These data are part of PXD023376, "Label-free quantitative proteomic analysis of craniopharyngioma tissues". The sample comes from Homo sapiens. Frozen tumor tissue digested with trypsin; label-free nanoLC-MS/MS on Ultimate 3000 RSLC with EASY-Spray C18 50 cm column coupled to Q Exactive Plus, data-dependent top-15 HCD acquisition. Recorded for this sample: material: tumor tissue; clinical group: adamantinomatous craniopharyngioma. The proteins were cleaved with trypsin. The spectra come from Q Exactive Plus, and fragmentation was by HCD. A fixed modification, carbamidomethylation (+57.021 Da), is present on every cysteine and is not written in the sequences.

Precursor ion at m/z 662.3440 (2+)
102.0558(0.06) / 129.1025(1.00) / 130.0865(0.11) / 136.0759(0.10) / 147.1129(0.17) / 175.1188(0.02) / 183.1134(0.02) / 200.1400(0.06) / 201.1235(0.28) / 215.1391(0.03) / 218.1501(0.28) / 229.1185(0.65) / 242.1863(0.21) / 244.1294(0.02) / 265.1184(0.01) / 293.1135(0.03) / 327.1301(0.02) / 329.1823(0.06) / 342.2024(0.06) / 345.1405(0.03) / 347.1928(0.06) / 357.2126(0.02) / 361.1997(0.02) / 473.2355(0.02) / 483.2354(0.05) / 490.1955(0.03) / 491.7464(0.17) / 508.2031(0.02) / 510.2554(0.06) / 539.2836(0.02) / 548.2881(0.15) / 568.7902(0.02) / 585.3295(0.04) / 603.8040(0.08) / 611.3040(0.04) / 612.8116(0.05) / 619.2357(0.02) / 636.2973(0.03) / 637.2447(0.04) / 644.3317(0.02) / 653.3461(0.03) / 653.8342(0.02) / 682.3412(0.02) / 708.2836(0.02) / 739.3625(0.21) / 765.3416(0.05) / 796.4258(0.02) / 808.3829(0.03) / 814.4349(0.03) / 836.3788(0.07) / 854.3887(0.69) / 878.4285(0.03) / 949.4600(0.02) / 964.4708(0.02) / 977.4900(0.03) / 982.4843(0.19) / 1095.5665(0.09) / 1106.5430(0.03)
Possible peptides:
- VELKN[Deamidated]GATYEAK (prob. 99%)
PTMs: deamidation on N5
Molecular formula: C58H94N14O21
Precursor mass error: +1.2 ppm
Matched intensity: 92%
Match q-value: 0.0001
From protein: Serine protease HTRA1 (HTRA1, Q92743)
Protein's organism: Homo sapiens
Neutral mass: 1322.673 Da
Order not fixed by the main ion series: none
Fragment ions:
102.0558(0.06) Imm-E / 129.1025(1.00) y(1)-H2O / 130.0865(0.11) y(1)-NH3 / 136.0759(0.10) Imm-Y / 147.1129(0.17) y(1) / 175.1188(0.02) ? / 183.1134(0.02) ? / 200.1400(0.06) y(2)-H2O / 201.1235(0.28) a(2) / 215.1391(0.03) ? / 218.1501(0.28) y(2) / 229.1185(0.65) b(2) / 242.1863(0.21) internal-LK / 244.1294(0.02) internal-KN[Deamidated] / 265.1184(0.01) internal-TY / 293.1135(0.03) internal-YE / 327.1301(0.02) ? / 329.1823(0.06) y(3)-H2O / 342.2024(0.06) b(3) / 345.1405(0.03) internal-N[Deamidated]GAT / 347.1928(0.06) y(3) / 357.2126(0.02) internal-LKN[Deamidated] / 361.1997(0.02) ? / 473.2355(0.02) ? / 483.2354(0.05) y(9)-NH3^2 / 490.1955(0.03) ? / 491.7464(0.17) y(9)^2 / 508.2031(0.02) ? / 510.2554(0.06) y(4) / 539.2836(0.02) y(10)-H2O^2 / 548.2881(0.15) y(10)^2 / 568.7902(0.02) ? / 585.3295(0.04) b(5) / 603.8040(0.08) y(11)-H2O^2 / 611.3040(0.04) y(5) / 612.8116(0.05) y(11)^2 / 619.2357(0.02) ? / 636.2973(0.03) ? / 637.2447(0.04) ? / 644.3317(0.02) ? / 653.3461(0.03) ? / 653.8342(0.02) p-NH3^2 / 682.3412(0.02) y(6) / 708.2836(0.02) ? / 739.3625(0.21) y(7) / 765.3416(0.05) ? / 796.4258(0.02) b(8)-H2O / 808.3829(0.03) ? / 814.4349(0.03) b(8) / 836.3788(0.07) y(8)-H2O / 854.3887(0.69) y(8) / 878.4285(0.03) ? / 949.4600(0.02) ? / 964.4708(0.02) y(9)-H2O / 977.4900(0.03) b(9) / 982.4843(0.19) y(9) / 1095.5665(0.09) y(10) / 1106.5430(0.03) b(10)